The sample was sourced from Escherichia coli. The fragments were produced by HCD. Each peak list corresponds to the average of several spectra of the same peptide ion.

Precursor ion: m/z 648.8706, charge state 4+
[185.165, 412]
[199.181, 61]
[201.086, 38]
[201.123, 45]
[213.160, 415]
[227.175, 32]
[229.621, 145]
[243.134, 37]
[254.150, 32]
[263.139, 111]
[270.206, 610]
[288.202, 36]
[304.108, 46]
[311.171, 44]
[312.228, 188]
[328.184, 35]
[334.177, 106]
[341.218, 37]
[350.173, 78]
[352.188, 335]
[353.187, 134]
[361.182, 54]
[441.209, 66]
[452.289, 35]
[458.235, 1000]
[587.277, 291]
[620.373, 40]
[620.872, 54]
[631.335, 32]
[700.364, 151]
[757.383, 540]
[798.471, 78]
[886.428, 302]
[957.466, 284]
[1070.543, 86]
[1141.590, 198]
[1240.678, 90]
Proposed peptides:
1. LVVLSASAGITNLLVALAEGLEPGER - 0.99
Calculated mass: 2591.4534 Da | Explained intensity: 71%
Peak assignments: 185.165 = a2 | 199.181 = internal-LL-CO | 201.086 = internal-AE | 201.123 = internal-LS | 213.160 = b2 | 227.175 = internal-LL | 229.621 = y4++ | 243.134 = internal-LE | 312.228 = b3 | 341.218 = internal-NLL | 361.182 = y3 | 441.209 = y4-NH3 | 458.235 = y4 | 587.277 = y5 | 700.364 = y6 | 757.383 = y7 | 798.471 = b9 | 886.428 = y8 | 957.466 = y9 | 1070.543 = y10 | 1141.590 = y11